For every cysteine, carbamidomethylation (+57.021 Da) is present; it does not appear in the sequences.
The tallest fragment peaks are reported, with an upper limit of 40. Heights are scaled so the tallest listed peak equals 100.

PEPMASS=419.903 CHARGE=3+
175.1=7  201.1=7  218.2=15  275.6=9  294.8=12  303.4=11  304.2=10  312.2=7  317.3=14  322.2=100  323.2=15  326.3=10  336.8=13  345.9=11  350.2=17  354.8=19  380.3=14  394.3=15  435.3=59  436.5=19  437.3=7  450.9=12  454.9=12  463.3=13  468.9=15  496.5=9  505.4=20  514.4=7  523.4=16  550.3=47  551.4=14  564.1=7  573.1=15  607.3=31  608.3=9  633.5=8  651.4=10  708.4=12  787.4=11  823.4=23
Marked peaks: 175.1 (y1); 218.2 (y3²⁺); 275.6 (b5²⁺ or y4²⁺); 317.3 (b6-H2O²⁺); 322.2 (y2); 326.3 (b6²⁺); 345.9 (b7-H2O²⁺ or y6-H2O²⁺); 350.2 (b3); 354.8 (y6²⁺ or b7²⁺); 435.3 (y3); 454.9 (y8²⁺); 463.3 (b4); 468.9 (b9²⁺); 514.4 (y9-H2O²⁺); 523.4 (y9²⁺); 550.3 (y4); 551.4 (y4 isotope); 573.1 (y10²⁺); 607.3 (y5); 608.3 (y5 isotope); 633.5 (b6-H2O); 651.4 (b6); 708.4 (b7 or y6); 823.4 (b8)
Best candidate: LVHISTGDLFR (prob. 0.99)
Modified residues: none; Calculated mass: 1256.6877 Da; Cleavages seen: 9 of 10; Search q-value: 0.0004; Taxon: Mesomycoplasma hyopneumoniae; Observed mass: 1256.687 Da; Order not shown by the fragments: S5-T6

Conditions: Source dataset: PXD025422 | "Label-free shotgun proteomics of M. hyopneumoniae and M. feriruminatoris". The study covers Mesomycoplasma hyopneumoniae 232 and Mycoplasma feriruminatoris. Sample conditions: strain: 232; material: cells; medium: Hayflick medium without glucose with 0.5% sodium pyruvate; time: 48 h growth. The digesting enzyme was trypsin. MS2 spectra: CID, acquired on LTQ Orbitrap Velos. Expect fragment mass errors of up to 0.5 m/z.